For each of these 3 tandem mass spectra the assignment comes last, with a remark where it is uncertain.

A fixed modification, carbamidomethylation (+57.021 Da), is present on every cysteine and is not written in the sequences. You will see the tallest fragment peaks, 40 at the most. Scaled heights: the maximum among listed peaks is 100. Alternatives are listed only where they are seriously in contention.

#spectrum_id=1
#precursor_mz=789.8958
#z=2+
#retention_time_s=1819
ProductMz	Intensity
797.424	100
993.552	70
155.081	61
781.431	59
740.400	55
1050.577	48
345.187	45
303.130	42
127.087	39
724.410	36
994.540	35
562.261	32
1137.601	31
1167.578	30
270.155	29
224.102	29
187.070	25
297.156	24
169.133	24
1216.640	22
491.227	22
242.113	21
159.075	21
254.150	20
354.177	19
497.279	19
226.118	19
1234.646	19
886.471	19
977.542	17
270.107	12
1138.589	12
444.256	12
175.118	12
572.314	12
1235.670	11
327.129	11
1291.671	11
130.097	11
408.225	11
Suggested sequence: GETGPSGPVGPAGAVGP[Oxidation]R
Chance of being right: 0.75
Close rivals: another sequence or form 0.25
Peak identities: y(9)+ at 797.42 | y(11)+ at 993.55 | int. GP at 155.08 | y(8)+ at 740.40 | y(12)+ at 1050.58 | y(3)+ at 345.19 | int. GP-CO at 127.09 | y(13)+ at 1137.60 | y(2)-H2O+ at 270.16 | int. GPS-H2O at 224.10 | b(2)+ at 187.07 | int. PAGA at 297.16 | y(14)-H2O+ at 1216.64 | int. GPS at 242.11 | a(2)+ at 159.08 | int. GPV at 254.15 | y(11)++ at 497.28 | int. GPA at 226.12 | y(14)+ at 1234.65 | b(3)-H2O+ at 270.11 | y(4)+ at 444.26 | y(1)+ at 175.12 | y(6)+ at 572.31 | b(4)-H2O+ at 327.13 | y(15)+ at 1291.67

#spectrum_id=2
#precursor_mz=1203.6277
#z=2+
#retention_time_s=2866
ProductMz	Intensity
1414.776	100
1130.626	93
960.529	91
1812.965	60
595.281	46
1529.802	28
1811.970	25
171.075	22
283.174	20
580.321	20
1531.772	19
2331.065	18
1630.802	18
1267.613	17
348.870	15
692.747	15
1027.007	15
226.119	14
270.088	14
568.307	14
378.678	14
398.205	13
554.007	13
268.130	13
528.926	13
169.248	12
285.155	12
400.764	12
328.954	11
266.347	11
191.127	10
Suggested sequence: GPPGSAGAPGKDGLNGLP[Oxidation]GPIGPPGPR
Chance of being right: 0.35
Close rivals: another sequence or form 0.65
Peak identities: y(15)+ at 1414.78 | y(12)+ at 1130.63 | y(10)+ at 960.53 | b(8)+ at 595.28 | y(16)+ at 1529.80 | y(19)+ at 1811.97 | int. P[Oxidation]G at 171.08 | int. PGK at 283.17 | y(6)+ at 580.32 | int. GAP at 226.12 | int. PGKDGL at 568.31 | int. PGKD at 398.21 | int. P[Oxidation]GP at 268.13 | int. GLN at 285.16

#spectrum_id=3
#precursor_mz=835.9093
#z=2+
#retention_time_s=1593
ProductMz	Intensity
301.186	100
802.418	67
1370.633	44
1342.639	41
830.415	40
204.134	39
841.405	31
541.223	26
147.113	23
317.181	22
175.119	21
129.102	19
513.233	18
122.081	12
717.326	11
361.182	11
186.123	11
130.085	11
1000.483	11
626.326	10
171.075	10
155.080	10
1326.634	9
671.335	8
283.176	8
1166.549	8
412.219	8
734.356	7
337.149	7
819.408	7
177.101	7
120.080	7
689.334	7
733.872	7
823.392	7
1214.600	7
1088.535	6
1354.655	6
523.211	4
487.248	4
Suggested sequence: GERGFP[Oxidation]GLP[Oxidation]GPSGEPGK
Chance of being right: 0.35
Close rivals: another sequence or form 0.65
Peak identities: y(3)+ at 301.19 | a(8)+ at 802.42 | b(14)+ at 1370.63 | a(14)+ at 1342.64 | b(8)+ at 830.42 | y(2)+ at 204.13 | y(9)+ at 841.41 | int. P[Oxidation]GPSGE at 541.22 | y(1)+ at 147.11 | y(1)-H2O+ at 129.10 | b(7)+ at 717.33 | y(2)-H2O+ at 186.12 | y(1)-NH3+ at 130.09 | b(10)+ at 1000.48 | int. P[Oxidation]G at 171.08 | int. GP at 155.08 | y(7)+ at 671.34 | y(3)-H2O+ at 283.18 | b(12)-H2O+ at 1166.55 | y(4)-H2O+ at 412.22 | F immonium at 120.08 | a(7)+ at 689.33 | y(15)-H2O++ at 733.87 | y(9)-H2O+ at 823.39 | y(5)+ at 487.25

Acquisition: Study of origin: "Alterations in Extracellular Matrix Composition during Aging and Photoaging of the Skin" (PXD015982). The specimen is from Homo sapiens. Proteolysis was carried out with trypsin. Acquisition: HCD on LTQ Orbitrap Velos.